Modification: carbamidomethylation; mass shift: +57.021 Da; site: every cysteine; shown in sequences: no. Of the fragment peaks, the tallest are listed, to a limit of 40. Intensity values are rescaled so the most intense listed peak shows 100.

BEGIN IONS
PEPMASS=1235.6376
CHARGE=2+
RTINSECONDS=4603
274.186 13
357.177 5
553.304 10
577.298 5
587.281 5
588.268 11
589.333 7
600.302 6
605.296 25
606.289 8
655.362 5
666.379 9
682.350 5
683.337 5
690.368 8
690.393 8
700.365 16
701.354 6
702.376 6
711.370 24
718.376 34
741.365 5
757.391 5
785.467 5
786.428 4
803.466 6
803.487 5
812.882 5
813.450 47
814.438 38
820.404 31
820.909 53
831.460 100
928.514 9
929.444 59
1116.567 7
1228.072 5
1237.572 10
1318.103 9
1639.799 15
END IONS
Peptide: TFNLELLPPNSTTIPANNSGDVR
Chance of being right: 0.90
Not ruled out: none
Modified residues: none | Elemental formula: C107H172N30O37 | Intensity explained: 75% | Bond coverage: 6 of 22
Annotated peaks: 274.186 = y_2, 929.444 = y_9, 1639.799 = y_16, 820.404 = y_16²⁺, 605.296 = b_5, 718.376 = b_6, 831.460 = b_7, 928.514 = b_8, 587.281 = b_5-H2O, 588.268 = b_5-NH3, 700.365 = b_6-H2O, 701.354 = b_6-NH3, 813.450 = b_7-H2O, 814.438 = b_7-NH3, 577.298 = a_5, 803.466 = a_7, 357.177 = internal NLE, 820.909 = y_16²⁺ M+1

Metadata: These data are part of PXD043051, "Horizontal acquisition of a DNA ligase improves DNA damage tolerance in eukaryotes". organism=Adineta vaga. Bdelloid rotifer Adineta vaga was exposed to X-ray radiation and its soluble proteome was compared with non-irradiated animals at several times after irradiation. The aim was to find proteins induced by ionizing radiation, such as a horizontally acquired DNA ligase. Enzyme: trypsin. What were the spectra measured on? timsTOF Pro.